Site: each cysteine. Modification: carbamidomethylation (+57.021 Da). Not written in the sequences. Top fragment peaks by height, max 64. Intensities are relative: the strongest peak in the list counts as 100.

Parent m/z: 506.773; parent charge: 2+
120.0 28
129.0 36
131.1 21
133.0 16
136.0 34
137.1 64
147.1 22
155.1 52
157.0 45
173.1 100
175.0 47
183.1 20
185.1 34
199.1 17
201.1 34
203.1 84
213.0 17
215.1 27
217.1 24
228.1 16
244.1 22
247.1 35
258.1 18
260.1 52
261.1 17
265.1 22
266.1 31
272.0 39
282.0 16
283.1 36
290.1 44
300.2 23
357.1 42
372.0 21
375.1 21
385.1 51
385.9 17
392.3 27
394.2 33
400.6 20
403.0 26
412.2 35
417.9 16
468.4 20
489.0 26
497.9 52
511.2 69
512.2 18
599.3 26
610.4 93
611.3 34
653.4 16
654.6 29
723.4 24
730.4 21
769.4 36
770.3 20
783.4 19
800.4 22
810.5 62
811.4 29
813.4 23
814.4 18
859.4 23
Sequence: SDSLVVEQK[+8.0142]
Assignment confidence: 0.99
Molecular formula: C36[13C]6H73N9[15N]2O17; Cleavages seen: 7 of 8; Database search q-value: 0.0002; Source protein: tRNA (guanine(37)-N(1))-methyltransferase (TRM5, P38793); Taxon: Saccharomyces cerevisiae; Precursor neutral mass: 1011.531 Da; Residues whose order the peaks leave open: S1-D2
What each peak is: 137.1 -> y1-18, 155.1 -> y1, 175.0 -> a2, 185.1 -> b2-18, 203.1 -> b2, 265.1 -> y2-18, 272.0 -> b3-18, 283.1 -> y2, 290.1 -> b3, 375.1 -> a4, 385.1 -> b4-18, 385.9 -> b4-18 13C, 403.0 -> b4, 412.2 -> y3, 497.9 -> parent-18^2, 511.2 -> y4, 512.2 -> y4 13C, 610.4 -> y5, 611.3 -> y5 13C, 723.4 -> y6, 730.4 -> b7, 810.5 -> y7, 811.4 -> y7 13C

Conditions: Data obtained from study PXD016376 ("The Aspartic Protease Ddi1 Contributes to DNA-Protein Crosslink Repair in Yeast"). The sample was sourced from Saccharomyces cerevisiae. Experimental condition: material: chromatin fraction. The protease here was trypsin. MS instrument: Orbitrap Fusion | fragmentation: HCD. Fragment tolerance: 0.5 m/z.